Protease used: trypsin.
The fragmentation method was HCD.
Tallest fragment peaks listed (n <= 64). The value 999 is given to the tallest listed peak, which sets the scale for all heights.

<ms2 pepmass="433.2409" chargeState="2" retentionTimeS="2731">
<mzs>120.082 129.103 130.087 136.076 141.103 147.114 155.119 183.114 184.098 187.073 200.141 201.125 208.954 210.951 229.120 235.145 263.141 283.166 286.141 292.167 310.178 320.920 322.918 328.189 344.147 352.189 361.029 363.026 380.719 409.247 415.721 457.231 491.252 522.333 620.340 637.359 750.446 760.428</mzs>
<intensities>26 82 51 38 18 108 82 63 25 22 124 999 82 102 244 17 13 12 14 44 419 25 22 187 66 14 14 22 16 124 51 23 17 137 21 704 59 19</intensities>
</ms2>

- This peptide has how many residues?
  7 residues in total.

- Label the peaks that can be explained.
  129.103 y1-H2O, 130.087 y1-NH3, 136.076 imm. Y, 147.114 y1, 201.125 a2, 229.120 b2, 235.145 internal-VY-CO, 263.141 internal-VY, 292.167 y2-H2O, 310.178 y2, 328.189 internal-DLV, 344.147 b3, 409.247 y3, 457.231 b4, 491.252 internal-DLVY, 522.333 y4, 637.359 y5, 750.446 y6

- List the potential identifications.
  N(deam)IDLVYK (almost certain, 99%)

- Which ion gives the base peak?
  For m/z 201.125, the assignment is a2: the first 2 residues (NI), charge 1+, minus CO.